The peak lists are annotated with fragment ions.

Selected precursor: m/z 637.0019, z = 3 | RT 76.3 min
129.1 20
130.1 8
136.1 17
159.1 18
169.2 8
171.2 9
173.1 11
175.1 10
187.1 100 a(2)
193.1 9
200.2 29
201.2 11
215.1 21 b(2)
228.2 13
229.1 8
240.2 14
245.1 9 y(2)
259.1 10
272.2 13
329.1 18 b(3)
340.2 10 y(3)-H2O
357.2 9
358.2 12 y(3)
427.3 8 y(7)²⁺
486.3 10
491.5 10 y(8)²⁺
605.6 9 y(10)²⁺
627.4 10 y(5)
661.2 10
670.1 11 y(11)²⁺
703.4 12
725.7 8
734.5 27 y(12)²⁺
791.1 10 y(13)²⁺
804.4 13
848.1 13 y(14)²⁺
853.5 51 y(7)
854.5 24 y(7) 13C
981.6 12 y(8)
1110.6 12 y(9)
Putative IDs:
  DVNIEEVEKPELRLPE (99%)
Formula: C83H137N21O30
Precursor error: -0.1 ppm
Share of listed intensity explained: 58%
Bonds covered: 11 of 15
Neutral mass: 1907.984 Da
Order not fixed by the main ion series: D1-V2, P10-E11, L12-R13, P15-E16

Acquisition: The biological source of the sample is Mycolicibacterium smegmatis. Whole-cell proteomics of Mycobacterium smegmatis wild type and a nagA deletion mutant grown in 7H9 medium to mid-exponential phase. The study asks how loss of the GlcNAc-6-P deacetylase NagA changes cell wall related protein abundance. Conditions of this sample: material: whole cells; medium: Middlebrook 7H9; time: mid-exponential phase (OD600 0.8); genotype: wild type. The protein sample was treated with trypsin for digestion. Instrument = Orbitrap Fusion. Fragment m/z values are accurate only to about 0.5.